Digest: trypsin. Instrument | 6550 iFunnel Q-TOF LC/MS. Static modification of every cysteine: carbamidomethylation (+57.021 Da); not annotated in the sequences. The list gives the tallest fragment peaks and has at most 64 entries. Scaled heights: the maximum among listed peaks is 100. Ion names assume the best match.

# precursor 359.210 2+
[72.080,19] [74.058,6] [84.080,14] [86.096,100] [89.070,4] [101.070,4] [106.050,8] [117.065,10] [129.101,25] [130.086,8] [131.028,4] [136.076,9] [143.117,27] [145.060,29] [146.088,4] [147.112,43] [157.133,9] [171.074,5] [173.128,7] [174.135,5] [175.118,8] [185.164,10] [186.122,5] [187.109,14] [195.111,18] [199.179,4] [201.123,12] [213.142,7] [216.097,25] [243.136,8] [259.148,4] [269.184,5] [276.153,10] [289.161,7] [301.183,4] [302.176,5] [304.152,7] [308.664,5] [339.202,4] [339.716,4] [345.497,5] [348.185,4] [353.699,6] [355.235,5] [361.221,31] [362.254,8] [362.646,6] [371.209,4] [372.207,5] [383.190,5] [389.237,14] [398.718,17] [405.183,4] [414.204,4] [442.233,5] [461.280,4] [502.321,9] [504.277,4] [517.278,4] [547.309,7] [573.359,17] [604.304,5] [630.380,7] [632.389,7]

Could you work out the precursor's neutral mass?
The expression (m/z − 1.00728) × 2 evaluates to 716.405 Da.

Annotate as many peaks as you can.
84.080 imm K-17, 86.096 imm L/I, 117.065 a2, 129.101 y1-18, 130.086 y1-17, 145.060 b2, 147.112 y1, 216.097 b3, 276.153 y2, 355.235 int(GALI), 372.207 y3-17, 389.237 y3, 502.321 y4, 573.359 y5, 630.380 y6

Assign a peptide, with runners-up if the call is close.
SGALIEK [0.99]